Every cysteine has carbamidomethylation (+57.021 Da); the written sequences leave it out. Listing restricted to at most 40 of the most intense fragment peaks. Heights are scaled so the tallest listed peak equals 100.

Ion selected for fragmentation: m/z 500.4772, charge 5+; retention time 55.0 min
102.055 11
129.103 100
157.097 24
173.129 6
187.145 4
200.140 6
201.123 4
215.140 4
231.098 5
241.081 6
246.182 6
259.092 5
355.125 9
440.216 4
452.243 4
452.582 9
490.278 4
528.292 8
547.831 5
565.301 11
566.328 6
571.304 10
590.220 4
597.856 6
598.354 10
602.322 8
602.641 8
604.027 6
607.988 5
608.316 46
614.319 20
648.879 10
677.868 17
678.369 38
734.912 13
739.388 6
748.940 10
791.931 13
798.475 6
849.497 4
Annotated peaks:
129.10 → y1-H2O
102.06 → imm E
748.94 → y13^2+
648.88 → y11^2+
566.33 → y15^3+
798.48 → y14^2+
604.03 → y16^3+
246.18 → y2
590.22 → b6
Leading candidate: ASMENGVLTVTVPKEEVKKPDVK
Conf.: probable
Close rivals: none close
Modifications: none | Precursor mass error: +1.4 ppm | Bond coverage: 7 of 22 | Order taken from the database: A1-G6, T11-V12, P13-D21, V22-K23

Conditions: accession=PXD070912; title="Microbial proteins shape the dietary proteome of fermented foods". Sample details: material: tempeh; extract: SDS lysate, S-Trap tryptic peptides. enzyme=trypsin. Note that the data were acquired on Orbitrap Exploris 480 with HCD fragmentation.